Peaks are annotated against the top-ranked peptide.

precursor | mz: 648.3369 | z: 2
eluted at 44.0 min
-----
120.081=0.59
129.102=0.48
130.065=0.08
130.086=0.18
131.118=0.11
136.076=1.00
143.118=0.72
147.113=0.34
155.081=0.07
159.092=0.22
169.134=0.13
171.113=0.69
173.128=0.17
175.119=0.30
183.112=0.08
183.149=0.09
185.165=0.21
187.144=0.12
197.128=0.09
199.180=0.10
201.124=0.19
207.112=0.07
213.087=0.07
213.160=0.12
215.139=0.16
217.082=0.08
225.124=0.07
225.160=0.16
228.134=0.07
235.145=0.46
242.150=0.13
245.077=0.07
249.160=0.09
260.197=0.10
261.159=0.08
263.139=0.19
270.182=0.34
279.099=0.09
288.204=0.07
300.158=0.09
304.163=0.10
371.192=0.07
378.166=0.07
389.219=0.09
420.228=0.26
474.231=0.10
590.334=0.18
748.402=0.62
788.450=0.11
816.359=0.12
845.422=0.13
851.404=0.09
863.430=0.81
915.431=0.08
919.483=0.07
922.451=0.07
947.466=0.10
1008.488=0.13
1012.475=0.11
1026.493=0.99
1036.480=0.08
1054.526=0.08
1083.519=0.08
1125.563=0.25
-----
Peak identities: 129.102 = y1-H2O; 130.086 = y1-NH3; 136.076 = immonium Y; 143.118 = a2; 147.113 = y1; 171.113 = b2; 185.165 = IV-CO internal; 213.160 = IV internal; 217.082 = DT internal; 228.134 = GGL internal; 235.145 = VY-CO internal; 260.197 = y2; 263.139 = VY internal; 270.182 = b3; 279.099 = YD internal; 378.166 = VYD internal; 420.228 = y3; 590.334 = y5; 748.402 = y7; 845.422 = y8-H2O; 863.430 = y8; 1008.488 = y9-H2O; 1026.493 = y9; 1036.480 = b10; 1125.563 = y10
Match: GIVYDTGGLC[+57.0215]IK
Reliability: 99%
Alternative assignments: none
Modified residues: carbamidomethylation on C10; Elemental formula: C57H94N14O18S; Precursor mass error: +0.1 ppm; Order not shown by the fragments: G1-I2, T6-G7, G8-L9

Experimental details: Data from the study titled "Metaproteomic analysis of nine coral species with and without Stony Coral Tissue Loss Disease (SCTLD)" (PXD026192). Sample conditions: organism: Meandrina meandrites; material: coral nubbin (tissue with skeleton). The digest was prepared with trypsin. What were the spectra measured on? Orbitrap Fusion Lumos.